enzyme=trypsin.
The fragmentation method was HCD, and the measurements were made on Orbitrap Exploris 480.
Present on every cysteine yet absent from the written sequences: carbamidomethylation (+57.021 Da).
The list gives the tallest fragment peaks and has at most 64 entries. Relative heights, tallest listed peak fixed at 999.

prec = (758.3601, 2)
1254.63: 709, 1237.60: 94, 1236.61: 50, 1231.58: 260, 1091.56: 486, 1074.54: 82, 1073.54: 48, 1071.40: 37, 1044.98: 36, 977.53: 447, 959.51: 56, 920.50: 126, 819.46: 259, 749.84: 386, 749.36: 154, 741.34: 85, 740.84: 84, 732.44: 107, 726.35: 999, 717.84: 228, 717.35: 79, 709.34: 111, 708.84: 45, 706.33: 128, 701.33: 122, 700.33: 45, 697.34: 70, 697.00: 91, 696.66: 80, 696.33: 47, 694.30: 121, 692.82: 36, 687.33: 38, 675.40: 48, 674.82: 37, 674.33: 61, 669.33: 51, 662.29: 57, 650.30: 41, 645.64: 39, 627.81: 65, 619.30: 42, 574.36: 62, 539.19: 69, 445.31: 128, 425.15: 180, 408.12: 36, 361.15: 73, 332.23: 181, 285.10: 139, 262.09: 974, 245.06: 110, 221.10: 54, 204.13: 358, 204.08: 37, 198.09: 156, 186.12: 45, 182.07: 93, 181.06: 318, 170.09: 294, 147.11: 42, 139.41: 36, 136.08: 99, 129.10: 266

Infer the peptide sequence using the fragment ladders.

Precursor m/z 758.3601, charge 2+, neutral mass 1514.706 Da.

y series from the C-terminal end, starting value H2O + H+ (19.018):
y1 147.11: +128.09 = K
y2 204.13: +57.02 = G
y3 332.23: +128.10 = K
y4 445.31: +113.08 = L/I
y5 574.36: +129.05 = E
y6 675.40: +101.04 = T
y8 819.46: +144.06 = maybe G + S; order not shown
y9 920.50: +101.04 = T
y10 977.53: +57.03 = G
y11 1091.56: +114.03 = N
y12 1254.63: +163.07 = Y
The gap from the last y ion to the whole peptide (MH+) is 261.08, which corresponds to maybe C(+57.02) + T, or M(+15.99) + N; order not shown

b series, N-terminal residue first, counted from a proton (1.007):
b2 262.09: +261.08 = maybe C(+57.02) + T, or M(+15.99) + N; order not shown
b3 425.15: +163.06 = Y
b4 539.19: +114.04 = N
b? 1071.40: +532.21 = a gap of unknown composition

Reading, N- to C-terminus: [gap 261.08]YNGT[gap 144.06]TELKGK (unresolved stretches are given as masses). Any L could be I.

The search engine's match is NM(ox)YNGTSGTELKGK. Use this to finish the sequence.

NM(ox) weighs 261.078, for the gap of 261.08.
SG weighs 144.053, for the gap of 144.06.
The peptide's calculated mass is 1514.704 Da.

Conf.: near certain, 99%
Ions assigned: y1 +K 147.11; y2 +G 204.13; y3 +K 332.23; y4 +L 445.31; y5 +E 574.36; y6 +T 675.40; y8 +SG 819.46; y9 +T 920.50; y10 +G 977.53; y11 +N 1091.56; y12 +Y 1254.63; y12^2 627.81; y13^2 +M(ox) 701.33; b2 +NM(ox) 262.09; b3 +Y 425.15; b4 +N 539.19; b10 1071.40; y1-18 129.10; y2-18 186.12; y10-18 959.51; y11-17 1074.54; y12-17 1237.60; y12-17^2 619.30; y13-17^2 692.82; b2-64 198.09; b2-17 245.06; b3-64 361.15; b3-17 408.12; p-18^2 749.36; p-17^2 749.84; Imm-Y 136.08